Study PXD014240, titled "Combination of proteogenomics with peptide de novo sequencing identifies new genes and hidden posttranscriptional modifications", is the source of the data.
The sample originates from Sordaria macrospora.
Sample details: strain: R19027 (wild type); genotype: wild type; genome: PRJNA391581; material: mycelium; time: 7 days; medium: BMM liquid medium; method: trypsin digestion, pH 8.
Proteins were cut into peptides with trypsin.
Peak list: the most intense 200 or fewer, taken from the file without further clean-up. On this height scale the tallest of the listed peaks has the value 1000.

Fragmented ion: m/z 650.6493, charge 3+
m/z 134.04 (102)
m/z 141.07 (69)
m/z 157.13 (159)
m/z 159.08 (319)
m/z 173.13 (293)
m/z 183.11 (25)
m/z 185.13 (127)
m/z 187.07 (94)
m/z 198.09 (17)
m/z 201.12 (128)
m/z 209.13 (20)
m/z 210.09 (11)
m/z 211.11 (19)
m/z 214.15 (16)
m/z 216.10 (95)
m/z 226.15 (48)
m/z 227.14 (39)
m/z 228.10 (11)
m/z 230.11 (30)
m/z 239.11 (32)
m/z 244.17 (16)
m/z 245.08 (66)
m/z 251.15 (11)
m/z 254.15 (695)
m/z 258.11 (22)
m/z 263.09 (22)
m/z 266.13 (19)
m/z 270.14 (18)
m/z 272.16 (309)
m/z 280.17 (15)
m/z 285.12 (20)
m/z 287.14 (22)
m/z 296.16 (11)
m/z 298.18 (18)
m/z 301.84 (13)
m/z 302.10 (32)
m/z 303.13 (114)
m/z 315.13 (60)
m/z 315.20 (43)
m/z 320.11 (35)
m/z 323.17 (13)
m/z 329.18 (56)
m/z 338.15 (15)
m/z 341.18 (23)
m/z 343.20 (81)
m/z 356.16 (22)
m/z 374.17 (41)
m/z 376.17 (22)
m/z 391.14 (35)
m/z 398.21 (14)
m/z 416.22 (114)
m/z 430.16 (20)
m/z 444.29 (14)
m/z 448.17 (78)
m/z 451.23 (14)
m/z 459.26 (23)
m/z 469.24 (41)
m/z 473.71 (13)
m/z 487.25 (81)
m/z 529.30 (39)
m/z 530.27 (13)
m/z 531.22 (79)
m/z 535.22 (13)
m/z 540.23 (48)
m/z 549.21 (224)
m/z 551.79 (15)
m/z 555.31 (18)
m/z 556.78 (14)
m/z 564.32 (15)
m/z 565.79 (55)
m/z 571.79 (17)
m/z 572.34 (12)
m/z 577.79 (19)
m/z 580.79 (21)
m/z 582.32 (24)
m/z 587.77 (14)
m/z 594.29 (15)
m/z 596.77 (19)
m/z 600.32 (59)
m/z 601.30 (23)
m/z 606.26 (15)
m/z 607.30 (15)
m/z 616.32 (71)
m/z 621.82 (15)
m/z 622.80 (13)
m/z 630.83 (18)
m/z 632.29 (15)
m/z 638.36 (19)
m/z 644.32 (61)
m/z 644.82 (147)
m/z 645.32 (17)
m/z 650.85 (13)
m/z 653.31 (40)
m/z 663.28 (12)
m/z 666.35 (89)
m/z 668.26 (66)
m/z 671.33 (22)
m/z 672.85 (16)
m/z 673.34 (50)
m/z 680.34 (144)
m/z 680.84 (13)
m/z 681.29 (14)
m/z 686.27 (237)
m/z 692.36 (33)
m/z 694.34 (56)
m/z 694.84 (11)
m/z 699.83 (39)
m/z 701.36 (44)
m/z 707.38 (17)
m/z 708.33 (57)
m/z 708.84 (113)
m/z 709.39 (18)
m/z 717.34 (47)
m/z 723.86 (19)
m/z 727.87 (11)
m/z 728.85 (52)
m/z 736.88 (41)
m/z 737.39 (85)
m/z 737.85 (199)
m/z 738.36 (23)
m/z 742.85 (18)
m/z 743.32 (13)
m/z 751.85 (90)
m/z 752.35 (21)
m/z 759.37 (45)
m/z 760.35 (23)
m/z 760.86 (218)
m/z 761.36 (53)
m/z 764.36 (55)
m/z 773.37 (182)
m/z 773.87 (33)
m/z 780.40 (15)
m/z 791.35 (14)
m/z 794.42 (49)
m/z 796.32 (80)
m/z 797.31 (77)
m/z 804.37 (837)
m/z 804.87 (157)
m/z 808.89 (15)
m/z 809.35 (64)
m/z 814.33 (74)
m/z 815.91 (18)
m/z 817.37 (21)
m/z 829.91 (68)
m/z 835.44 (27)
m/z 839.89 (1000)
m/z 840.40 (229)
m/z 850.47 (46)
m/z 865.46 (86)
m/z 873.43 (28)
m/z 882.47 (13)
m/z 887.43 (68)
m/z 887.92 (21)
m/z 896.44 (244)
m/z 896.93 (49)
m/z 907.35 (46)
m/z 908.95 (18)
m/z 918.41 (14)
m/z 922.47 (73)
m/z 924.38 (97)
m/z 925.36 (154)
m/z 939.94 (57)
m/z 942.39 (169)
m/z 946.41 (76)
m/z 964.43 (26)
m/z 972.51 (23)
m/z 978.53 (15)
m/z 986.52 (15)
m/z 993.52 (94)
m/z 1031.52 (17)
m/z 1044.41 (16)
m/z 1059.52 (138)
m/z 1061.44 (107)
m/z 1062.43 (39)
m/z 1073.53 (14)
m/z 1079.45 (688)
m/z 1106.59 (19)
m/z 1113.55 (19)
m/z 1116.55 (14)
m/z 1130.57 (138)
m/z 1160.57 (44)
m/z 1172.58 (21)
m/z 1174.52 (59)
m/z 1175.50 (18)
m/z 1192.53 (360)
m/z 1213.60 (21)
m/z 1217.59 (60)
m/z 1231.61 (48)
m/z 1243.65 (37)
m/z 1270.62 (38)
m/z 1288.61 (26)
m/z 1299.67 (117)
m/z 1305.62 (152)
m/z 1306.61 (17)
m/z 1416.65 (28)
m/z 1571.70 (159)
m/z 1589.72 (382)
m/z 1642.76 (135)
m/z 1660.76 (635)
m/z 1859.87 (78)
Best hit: ASLASSQLLHQQHTGAGED, probability 0.99
Mods: none | Monoisotopic mass: 1948.9239 Da | Precursor error: +1.1 ppm | Explained intensity: 68% | Bonds covered: 18 of 18 | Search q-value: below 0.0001 | Neutral mass: 1948.926 Da
Interpreted peaks: y1+ = 134.04, y2+ = 263.09, y3+ = 320.11, y4+ = 391.14, y5+ = 448.17, y6+ = 549.21, y7+ = 686.27, y8+ = 814.33, y9+ = 942.39, y10+ = 1079.45, y10++ = 540.23, y11+ = 1192.53, y11++ = 596.77, y12+ = 1305.62, y12++ = 653.31, y13++ = 717.34, y14++ = 760.86, y15++ = 804.37, y16++ = 839.89, y17++ = 896.44, y18++ = 939.94, b2+ = 159.08, b3+ = 272.16, b4+ = 343.20, b13++ = 701.36, b15++ = 780.40, b16++ = 815.91, b18++ = 908.95, y2-H2O+ = 245.08, y3-H2O+ = 302.10, y5-H2O+ = 430.16, y7-H2O+ = 668.26, y8-H2O+ = 796.32, y8-NH3+ = 797.31, y9-H2O+ = 924.38, y9-NH3+ = 925.36, y10-H2O+ = 1061.44, y10-H2O++ = 531.22, y11-H2O+ = 1174.52, y11-NH3+ = 1175.50, y11-H2O++ = 587.77, y13-NH3+ = 1416.65, y13-H2O++ = 708.33, y14-H2O++ = 751.85, y15-H2O+ = 1589.72, y16-H2O+ = 1660.76, y17-H2O++ = 887.43, y17-NH3++ = 887.92, b2-H2O+ = 141.07, b3-H2O+ = 254.15, b13-H2O++ = 692.36, a3+ = 244.17, a4+ = 315.20, int LA-CO = 157.13, int SL-CO = 173.13, int SL-H2O = 183.11, int LA = 185.13, int GE = 187.07, int SQ-H2O = 198.09, int SL = 201.12, int SQ = 216.10, int TGA = 230.11, int HT = 239.11, int LH = 251.15, int AGE = 258.11, int HQ = 266.13, int SSQ-H2O = 285.12, int TGAG = 287.14, int SSQ = 303.13, int GAGE = 315.13, int SQL = 329.18, int ASSQ = 374.17, y14-H2O++ 13C = 752.35, y14++ 13C = 761.36, y15++ 13C = 804.87, y16++ 13C = 840.40